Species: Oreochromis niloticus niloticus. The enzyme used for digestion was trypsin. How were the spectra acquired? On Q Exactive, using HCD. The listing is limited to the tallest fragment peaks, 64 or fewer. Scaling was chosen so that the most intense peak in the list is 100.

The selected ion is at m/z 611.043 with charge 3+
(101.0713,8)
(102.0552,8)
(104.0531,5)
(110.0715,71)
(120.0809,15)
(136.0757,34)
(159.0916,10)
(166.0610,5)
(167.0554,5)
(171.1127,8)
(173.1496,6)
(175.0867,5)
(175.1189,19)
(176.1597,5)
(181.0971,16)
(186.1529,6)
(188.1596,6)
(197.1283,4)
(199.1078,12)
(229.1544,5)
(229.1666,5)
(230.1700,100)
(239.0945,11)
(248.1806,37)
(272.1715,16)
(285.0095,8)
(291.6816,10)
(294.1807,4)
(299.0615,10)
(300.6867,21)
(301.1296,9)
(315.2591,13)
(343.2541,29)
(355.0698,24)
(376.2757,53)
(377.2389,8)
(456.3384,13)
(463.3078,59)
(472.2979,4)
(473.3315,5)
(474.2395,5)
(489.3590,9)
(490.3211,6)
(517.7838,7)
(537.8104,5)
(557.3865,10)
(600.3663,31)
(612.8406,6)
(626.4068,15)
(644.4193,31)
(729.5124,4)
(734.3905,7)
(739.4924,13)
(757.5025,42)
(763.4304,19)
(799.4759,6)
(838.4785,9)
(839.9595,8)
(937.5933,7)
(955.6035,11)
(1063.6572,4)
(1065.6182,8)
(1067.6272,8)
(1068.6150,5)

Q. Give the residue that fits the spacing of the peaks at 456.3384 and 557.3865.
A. A gap of 101.0481 fits threonine (T), residue mass 101.0477.

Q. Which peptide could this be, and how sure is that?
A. [TMT6plex]-IITSLPTIYHSK[TMT6plex] (99%)

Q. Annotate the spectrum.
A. 376.2757 = y1, 463.3078 = y2, 600.3663 = y3, 300.6867 = y3 2+, 763.4304 = y4, 537.8104 = y7 2+, 343.2541 = b1, 456.3384 = b2, 557.3865 = b3, 644.4193 = b4, 757.5025 = b5, 955.6035 = b7, 291.6816 = y3-H2O 2+, 626.4068 = b4-H2O, 739.4924 = b5-H2O, 937.5933 = b7-H2O, 315.2591 = a1, 729.5124 = a5, 171.1127 = internal PT-CO, 181.0971 = internal PT-H2O, 199.1078 = internal PT, 301.1296 = internal YH, 110.0715 = immonium H, 136.0757 = immonium Y, 230.1700 = whole tag

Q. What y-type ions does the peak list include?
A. y1, y2, y3, y4 and y7.

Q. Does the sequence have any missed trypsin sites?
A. Missed sites: 0.

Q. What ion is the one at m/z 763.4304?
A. m/z 763.4304: y4, the last 4 residues (YHSK), charge 1+.